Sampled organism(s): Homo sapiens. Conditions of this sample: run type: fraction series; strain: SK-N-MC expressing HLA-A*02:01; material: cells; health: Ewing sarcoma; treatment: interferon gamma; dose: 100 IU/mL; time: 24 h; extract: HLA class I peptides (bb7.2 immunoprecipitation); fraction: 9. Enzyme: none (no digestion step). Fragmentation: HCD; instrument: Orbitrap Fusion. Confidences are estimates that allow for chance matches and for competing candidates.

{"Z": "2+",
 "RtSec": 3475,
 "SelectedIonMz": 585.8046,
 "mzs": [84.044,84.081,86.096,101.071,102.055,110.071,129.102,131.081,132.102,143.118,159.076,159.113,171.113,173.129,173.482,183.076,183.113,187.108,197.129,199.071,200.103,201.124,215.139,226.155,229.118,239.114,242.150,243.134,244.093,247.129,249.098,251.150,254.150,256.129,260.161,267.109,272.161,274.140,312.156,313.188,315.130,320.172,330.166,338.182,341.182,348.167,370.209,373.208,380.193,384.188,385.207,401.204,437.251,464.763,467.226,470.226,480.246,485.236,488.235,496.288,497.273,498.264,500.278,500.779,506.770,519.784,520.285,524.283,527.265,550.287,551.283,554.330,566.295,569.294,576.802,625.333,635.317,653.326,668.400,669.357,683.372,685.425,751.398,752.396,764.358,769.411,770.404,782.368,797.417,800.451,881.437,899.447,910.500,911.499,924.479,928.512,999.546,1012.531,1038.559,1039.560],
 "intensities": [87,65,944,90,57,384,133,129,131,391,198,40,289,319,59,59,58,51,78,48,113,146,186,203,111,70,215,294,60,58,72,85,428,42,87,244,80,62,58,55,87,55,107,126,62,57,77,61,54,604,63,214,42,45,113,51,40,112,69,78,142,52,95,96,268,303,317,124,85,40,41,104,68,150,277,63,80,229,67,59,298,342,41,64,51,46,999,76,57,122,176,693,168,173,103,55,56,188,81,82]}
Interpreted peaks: 247.129 y2+, 384.188 y3+, 497.273 y4+, 683.372 y6+, 770.404 y7+, 899.447 y8+, 1012.531 y9+, 506.770 y9++, 550.287 y10++, 159.076 b2+, 272.161 b3+, 401.204 b4+, 488.235 b5+, 924.479 b9+, 527.265 b10++, 229.118 y2-H2O+, 566.295 y5-H2O+, 752.396 y7-H2O+, 881.437 y8-H2O+, 254.150 b3-H2O+, 470.226 b5-H2O+, 569.294 b6-H2O+, 769.411 b8-H2O+, 131.081 a2+, 373.208 a4+, 576.802 prec-H2O++, 159.113 int(SV-CO), 173.129 int(SL-CO), 183.113 int(SL-H2O), 187.108 int(SV), 201.124 int(SL), 215.139 int(LE-CO), 239.114 int(HE-CO), 243.134 int(LE), 249.098 int(HE-H2O), 251.150 int(LH), 256.129 int(SVS-H2O), 267.109 int(HE), 274.140 int(SVS), 312.156 int(SLE-H2O), 320.172 int(SLH-H2O), 330.166 int(SLE), 338.182 int(SLH), 380.193 int(LHE), 437.251 int(VSLH), 467.226 int(SLHE), 84.044 Imm-E-H2O, 86.096 Imm-L/I, 102.055 Imm-E, 110.071 Imm-H
Candidates:
#1 ASLESVSLHEV, probability 0.99
PTMs: none | Explained intensity: 62% | Backbone bonds with an ion: 9 of 10 | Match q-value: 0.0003 | From protein: PR domain zinc finger protein 4 (PRDM4, Q9UKN5) | Residues: 310-320 | Order taken from the database: V6-S7
Probable second peptide in the scan: GLAQDPKSLQL (2+, m/z 585.33): 132.102 y1+, 171.113 b2+, 242.150 b3+, 260.161 y2+, 370.209 b4+, 485.236 b5+, 685.425 y6+, 797.417 b8+, 800.451 y7+, 910.500 b9+, 928.512 y8+, 999.546 y9+, 1038.559 b10+